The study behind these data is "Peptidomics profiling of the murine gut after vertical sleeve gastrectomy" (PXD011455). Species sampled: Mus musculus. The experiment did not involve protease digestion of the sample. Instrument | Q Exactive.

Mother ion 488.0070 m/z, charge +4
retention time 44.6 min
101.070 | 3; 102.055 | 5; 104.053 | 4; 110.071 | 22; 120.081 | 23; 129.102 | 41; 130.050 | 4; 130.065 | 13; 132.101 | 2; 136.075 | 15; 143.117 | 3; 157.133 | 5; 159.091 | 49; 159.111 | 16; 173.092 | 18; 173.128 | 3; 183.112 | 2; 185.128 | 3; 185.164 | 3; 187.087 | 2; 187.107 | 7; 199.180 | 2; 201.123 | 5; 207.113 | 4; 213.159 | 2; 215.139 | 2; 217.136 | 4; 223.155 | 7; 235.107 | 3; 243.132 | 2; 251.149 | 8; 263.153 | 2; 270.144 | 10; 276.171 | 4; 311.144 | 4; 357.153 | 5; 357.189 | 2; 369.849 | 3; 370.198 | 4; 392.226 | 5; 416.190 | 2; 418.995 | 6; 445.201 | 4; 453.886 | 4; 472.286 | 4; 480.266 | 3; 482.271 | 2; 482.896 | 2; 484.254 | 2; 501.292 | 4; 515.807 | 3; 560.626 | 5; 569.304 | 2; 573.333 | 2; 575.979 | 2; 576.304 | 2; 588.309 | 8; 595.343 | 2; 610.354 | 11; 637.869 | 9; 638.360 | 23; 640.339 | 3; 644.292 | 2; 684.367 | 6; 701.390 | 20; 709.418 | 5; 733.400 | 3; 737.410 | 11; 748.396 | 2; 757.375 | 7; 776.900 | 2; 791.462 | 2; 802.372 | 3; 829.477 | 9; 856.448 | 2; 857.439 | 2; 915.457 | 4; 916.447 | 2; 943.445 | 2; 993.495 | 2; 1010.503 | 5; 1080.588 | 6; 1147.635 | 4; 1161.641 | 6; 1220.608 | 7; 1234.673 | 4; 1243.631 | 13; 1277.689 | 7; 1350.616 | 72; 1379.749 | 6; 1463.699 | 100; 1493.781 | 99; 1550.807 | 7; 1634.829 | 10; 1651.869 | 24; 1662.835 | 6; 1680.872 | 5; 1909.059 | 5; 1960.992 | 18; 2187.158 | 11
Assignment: HIHLHVLGGRQMNWPPG [99%]
Mods: none; Molecular formula: C88H133N29O20S; Theoretical neutral mass: 1948.0002 Da; Explained intensity: 26%; Backbone bonds with an ion: 6 of 16; Protein match: Adenosine 5'-monophosphoramidase HINT1 (Hint1, P70349); Residues: 110-126; Taxon: Mus musculus; Precursor neutral mass: 1947.999 Da
Peak assignments: y2 = 173.092 | y3 = 270.144 | b2 = 251.149 | b4 = 501.292 | b12 = 1379.749 | b13 = 1493.781 | b14³⁺ = 560.626 | b3-H2O = 370.198 | b14-NH3 = 1662.835 | a2 = 223.155 | imm. Q = 101.070 | imm. M = 104.053 | imm. H = 110.071 | imm. W = 159.091